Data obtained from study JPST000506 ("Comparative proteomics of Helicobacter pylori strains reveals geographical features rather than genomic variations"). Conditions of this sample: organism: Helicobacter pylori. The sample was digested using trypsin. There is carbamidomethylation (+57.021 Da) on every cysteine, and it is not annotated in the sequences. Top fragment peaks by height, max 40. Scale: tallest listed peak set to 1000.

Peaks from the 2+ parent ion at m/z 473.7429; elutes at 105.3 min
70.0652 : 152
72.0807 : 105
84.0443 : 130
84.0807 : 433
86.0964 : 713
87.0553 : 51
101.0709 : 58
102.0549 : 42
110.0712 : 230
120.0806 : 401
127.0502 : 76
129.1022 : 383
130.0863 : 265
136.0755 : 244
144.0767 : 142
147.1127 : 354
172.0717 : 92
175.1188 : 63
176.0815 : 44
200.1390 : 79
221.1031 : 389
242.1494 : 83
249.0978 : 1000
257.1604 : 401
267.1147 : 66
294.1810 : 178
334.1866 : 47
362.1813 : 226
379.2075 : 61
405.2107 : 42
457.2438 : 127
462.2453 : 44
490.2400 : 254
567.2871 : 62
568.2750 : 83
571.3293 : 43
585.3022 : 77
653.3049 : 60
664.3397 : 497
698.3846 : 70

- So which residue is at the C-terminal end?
  Residue: lysine (K).

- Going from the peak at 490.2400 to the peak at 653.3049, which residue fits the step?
  Peak-to-peak difference 163.0649; matches tyrosine (Y), residue mass 163.0633.

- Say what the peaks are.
  y1+	147.1127
y2+	294.1810
y3+	457.2438
y4+	585.3022
y5+	698.3846
b2+	249.0978
b3+	362.1813
b4+	490.2400
b5+	653.3049
y1-H2O+	129.1022
y1-NH3+	130.0863
y4-NH3+	568.2750
a1+	84.0443
a2+	221.1031
a3+	334.1866
a4+	462.2453
int. IQ	242.1494
int. HIQ	379.2075
int. IQY	405.2107
immonium K-NH3	84.0807
immonium L/I	86.0964
immonium Q	101.0709
immonium H	110.0712
immonium F	120.0806
immonium Y	136.0755

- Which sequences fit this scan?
  [Gln->pyro-Glu]-QHIQYFK (confidence 99%)

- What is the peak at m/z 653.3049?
  Identity of m/z 653.3049: b5+ - the first 5 residues (QHIQY), charge 1+.

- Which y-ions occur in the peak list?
  y1, y2, y3, y4 and y5.